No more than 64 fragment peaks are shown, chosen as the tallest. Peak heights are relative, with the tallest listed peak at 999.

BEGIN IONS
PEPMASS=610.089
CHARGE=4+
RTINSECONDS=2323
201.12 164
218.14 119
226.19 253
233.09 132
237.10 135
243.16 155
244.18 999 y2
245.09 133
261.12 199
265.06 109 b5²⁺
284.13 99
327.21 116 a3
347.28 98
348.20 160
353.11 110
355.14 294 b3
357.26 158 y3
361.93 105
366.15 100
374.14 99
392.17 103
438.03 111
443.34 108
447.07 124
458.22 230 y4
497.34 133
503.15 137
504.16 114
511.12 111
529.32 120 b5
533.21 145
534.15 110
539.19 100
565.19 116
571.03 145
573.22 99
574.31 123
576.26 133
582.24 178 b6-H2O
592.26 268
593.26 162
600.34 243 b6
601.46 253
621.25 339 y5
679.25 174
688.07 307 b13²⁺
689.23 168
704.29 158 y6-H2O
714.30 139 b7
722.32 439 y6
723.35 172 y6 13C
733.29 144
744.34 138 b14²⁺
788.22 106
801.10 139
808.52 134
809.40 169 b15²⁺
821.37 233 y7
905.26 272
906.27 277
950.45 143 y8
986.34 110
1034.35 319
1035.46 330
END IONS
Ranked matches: {"KLISSANSANKPYIEVTYTIPK": 0.99}
Molecular formula: C111H181N27O34
Monoisotopic mass: 2436.3264 Da
Intensity explained: 41%
Bonds covered: 12 of 21
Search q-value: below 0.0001
Species: Bacillus subtilis

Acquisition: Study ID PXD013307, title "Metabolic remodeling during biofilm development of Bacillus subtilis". Sample organism: Bacillus subtilis subsp. subtilis NCIB 3610 = ATCC 6051 = DSM 10. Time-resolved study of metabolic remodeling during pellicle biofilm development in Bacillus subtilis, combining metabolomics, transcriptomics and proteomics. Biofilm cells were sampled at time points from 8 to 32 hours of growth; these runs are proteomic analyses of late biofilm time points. Sample details: strain: NCIB 3610; material: pellicle biofilm cells; time: 28 h. Enzyme: trypsin. The fragments were produced by HCD. Expect fragment mass errors of up to 0.5 m/z.